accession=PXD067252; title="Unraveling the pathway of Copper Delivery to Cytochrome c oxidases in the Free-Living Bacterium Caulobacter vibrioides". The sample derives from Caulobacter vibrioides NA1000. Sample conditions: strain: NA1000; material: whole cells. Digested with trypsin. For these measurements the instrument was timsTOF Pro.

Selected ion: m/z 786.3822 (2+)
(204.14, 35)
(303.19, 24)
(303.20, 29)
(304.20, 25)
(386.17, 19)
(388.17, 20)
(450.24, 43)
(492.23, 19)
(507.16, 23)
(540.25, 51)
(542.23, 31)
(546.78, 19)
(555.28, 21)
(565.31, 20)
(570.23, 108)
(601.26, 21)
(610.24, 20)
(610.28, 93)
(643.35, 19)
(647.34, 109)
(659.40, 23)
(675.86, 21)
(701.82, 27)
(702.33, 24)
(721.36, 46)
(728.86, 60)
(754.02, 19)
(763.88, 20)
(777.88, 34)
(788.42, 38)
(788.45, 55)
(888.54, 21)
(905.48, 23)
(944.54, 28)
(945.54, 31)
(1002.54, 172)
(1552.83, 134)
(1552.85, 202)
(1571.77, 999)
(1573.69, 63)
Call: DYPGHPLAGVDFQR
Posterior probability: 90%
Other possibilities: none
Chemical formula: C71H102N20O21; Monoisotopic mass: 1570.7528 Da; Error: -1.9 ppm; Bonds covered: 6 of 13; Protein's organism: Caulobacter vibrioides; Stretches of unproven order: P3-H5, L7-A8, G9-D11, F12-R14
Fragment ions:
y_3 450.24
y_6 721.36
y_8 905.48
y_9 1002.54
y_12(2+) 647.34
y_13(2+) 728.86
b_5 570.23
a_5 542.23
precursor-NH3(2+) 777.88
Apparently also in the isolation window: QIAENAGVEGSIVVGK (2+, m/z 785.92): y_2 204.14, y_3 303.20, y_7 659.40, y_8 788.45, y_10 944.54